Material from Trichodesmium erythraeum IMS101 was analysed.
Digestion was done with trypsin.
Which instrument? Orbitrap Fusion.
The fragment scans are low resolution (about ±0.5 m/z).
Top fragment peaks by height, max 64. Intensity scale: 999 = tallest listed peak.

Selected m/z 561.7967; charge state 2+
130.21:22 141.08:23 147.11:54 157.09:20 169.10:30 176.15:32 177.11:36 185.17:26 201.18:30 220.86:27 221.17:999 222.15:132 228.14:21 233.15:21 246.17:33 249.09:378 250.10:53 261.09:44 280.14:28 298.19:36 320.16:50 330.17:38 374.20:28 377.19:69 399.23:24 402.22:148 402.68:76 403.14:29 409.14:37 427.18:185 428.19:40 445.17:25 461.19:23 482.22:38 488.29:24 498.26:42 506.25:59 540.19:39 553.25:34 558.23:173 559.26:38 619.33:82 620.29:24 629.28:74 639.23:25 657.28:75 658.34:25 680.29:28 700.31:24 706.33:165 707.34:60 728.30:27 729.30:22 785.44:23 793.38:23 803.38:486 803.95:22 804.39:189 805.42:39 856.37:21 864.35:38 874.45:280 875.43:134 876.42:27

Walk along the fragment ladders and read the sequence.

With a charge of 2+, the precursor at m/z 561.7967 amounts to 1121.579 Da as a neutral molecule.

y ladder from the C-terminus, baseline water + proton = 19.018:
y1 147.11: +128.09 = K/Q
y2 246.17: +99.06 = V
y3 377.19: +131.02 = M
y4 506.25: +129.06 = E
y5 619.33: +113.08 = L/I
y6 706.33: +87.00 = S
y7 803.38: +97.05 = P
y8 874.45: +71.07 = A
Last y ion to MH+: 248.14 = a gap, perhaps F + T, or M(+15.99) + T

Reading from the N-terminal end, the b series starts at a proton (1.007):
b2 249.09: +248.08 = a gap, perhaps F + T, or M(+15.99) + T
b3 320.16: +71.07 = A

Sequence with mass gaps: [248.08]APSLEMV(K/Q). Mass does not tell L from I, so L stands for either.

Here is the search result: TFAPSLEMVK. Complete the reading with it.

248.08 = TF (calculated 248.116)
The peptide's calculated mass is 1121.579 Da.

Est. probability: 99%
Peak annotations: 221.17 a2, 803.38 y7, 249.09 b2, 874.45 y8, 706.33 y6, 402.22 y7++, 875.43 y8 M+1, 619.33 y5, 377.19 y3, 707.34 y6 M+1, 506.25 y4, 147.11 y1, 320.16 b3, 246.17 y2, 728.30 b7-H2O, 620.29 y5 M+1, 488.29 y4-H2O, 399.23 b4-H2O, 785.44 y7-H2O, 856.37 y8-H2O, 228.14 y2-H2O